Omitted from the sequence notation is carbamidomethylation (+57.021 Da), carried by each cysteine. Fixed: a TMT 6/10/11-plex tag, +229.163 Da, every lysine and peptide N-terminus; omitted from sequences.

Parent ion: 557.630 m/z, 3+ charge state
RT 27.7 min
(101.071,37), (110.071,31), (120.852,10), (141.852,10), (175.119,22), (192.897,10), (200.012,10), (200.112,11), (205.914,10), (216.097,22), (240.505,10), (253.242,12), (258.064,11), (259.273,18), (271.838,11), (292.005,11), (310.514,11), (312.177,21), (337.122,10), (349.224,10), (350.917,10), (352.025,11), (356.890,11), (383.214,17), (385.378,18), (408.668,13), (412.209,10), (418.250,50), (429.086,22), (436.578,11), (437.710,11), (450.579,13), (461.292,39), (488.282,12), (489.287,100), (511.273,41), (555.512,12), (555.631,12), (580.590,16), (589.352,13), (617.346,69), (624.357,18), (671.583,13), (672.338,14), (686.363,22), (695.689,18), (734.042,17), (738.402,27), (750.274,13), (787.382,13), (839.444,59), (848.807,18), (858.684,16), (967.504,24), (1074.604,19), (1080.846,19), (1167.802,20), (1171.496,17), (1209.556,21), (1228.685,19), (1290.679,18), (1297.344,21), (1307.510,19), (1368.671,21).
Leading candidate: STAQSQTNLQAHR
ID confidence: near certain
Modified residues: only the fixed ones | Elemental formula: C65[13C]4H116N23[15N]O24 | Explained intensity: 48% | Bonds covered: 11 of 12 | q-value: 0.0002 | Species: Mytilus galloprovincialis | Order not shown by the fragments: S1-T2
Assigned peaks:
- 101.07: imm. Q
- 110.07: imm. H
- 175.12: y1
- 216.10: int. QS
- 312.18: y2
- 383.21: y3
- 418.25: b2
- 461.29: a3
- 489.29: b3
- 511.27: y4
- 589.35: a4
- 617.35: b4
- 624.36: y5
- 686.36: b5-H2O
- 738.40: y6
- 839.44: y7
- 967.50: y8

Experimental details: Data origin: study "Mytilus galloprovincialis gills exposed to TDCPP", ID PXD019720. Biological source: Mytilus galloprovincialis. Experimental condition: run type: fraction series; material: gills; mixed conditions: control, solvent control (acetone) and TDCPP 10 µg/L at 7 and 28 days; extract: high pH reversed-phase peptide fraction; fraction: fraction 7. Digest: trypsin. MS used: LTQ Orbitrap Elite.